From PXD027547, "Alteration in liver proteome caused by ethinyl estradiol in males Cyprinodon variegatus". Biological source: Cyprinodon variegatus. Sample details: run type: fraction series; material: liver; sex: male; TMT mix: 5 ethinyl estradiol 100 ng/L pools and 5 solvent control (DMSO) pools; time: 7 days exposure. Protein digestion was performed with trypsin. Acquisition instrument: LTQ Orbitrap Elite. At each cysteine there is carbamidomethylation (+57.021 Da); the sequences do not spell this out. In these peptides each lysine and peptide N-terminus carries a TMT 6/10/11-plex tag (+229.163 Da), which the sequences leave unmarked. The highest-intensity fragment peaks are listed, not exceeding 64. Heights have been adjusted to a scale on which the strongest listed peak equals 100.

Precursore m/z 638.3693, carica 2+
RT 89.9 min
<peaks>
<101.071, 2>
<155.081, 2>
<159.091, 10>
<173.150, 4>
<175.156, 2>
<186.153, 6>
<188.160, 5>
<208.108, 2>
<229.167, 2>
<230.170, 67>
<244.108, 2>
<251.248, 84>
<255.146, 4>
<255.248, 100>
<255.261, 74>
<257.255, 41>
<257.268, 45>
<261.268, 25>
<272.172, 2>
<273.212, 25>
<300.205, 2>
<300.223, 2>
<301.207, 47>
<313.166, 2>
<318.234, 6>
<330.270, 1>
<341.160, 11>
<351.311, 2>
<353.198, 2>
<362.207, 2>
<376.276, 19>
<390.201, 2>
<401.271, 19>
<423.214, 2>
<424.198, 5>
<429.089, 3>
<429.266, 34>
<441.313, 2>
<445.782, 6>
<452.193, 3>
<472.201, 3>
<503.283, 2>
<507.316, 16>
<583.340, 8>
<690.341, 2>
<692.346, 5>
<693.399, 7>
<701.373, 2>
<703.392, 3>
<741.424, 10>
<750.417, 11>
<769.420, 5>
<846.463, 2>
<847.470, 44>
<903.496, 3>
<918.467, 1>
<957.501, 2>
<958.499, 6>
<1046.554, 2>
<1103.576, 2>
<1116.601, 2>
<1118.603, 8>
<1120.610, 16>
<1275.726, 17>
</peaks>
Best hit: AQPGWMK (0.99)
Monoisotopic mass: 1274.7211 Da
Precursor mass error: +2.3 ppm
Bonds covered: 6 of 6
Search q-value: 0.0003
Organism: Cyprinodon variegatus
Measured neutral mass: 1274.724 Da
Residues the ladder does not order: none
Peak assignments:
ion	m/z
imm Q	101.071
imm W	159.091
cleaved tag	230.170
a1	273.212
b1	301.207
int. PGW	341.160
y1	376.276
a2	401.271
b2	429.266
int. PGWM	472.201
y2	507.316
b4	583.340
y3	693.399
a5	741.424
y4	750.417
b5	769.420
y5	847.470
y6-NH3	958.499
prec	1275.726